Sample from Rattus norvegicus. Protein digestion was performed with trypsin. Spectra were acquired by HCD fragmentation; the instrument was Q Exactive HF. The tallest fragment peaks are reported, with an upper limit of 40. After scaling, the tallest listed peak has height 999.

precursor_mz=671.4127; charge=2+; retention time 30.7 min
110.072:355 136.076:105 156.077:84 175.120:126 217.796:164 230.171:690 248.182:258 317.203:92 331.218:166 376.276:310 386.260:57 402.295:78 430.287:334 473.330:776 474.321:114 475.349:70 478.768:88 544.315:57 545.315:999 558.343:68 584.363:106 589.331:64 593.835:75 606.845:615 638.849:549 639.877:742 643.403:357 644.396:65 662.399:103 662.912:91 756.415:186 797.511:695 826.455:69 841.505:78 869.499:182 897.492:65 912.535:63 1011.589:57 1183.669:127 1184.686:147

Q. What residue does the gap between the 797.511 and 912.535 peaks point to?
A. The gap equals 115.024 and corresponds to aspartate (D), which has a residue mass of 115.027.

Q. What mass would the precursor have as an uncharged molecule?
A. Mass (neutral) 1340.811 Da, computed as (m/z − 1.00728) × 2.

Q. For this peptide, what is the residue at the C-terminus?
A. Residue: lysine (K).

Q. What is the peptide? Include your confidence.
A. [TMT6plex]-TVDPNIPK[TMT6plex]
How sure: firm

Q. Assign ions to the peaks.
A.
b3: 545.315
y2: 473.330
y5: 797.511
tag ion: 230.171
b2: 430.287
y1: 376.276
b5: 756.415
b6: 869.499
b1: 331.218
a2: 402.295
a6: 841.505
y6: 912.535

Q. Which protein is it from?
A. Palmitoyl thioesterase CPT1C (Cpt1c, F1LN46), residues 789 to 796.

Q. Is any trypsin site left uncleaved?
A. None.

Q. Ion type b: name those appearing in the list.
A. b1, b2, b3, b5 and b6.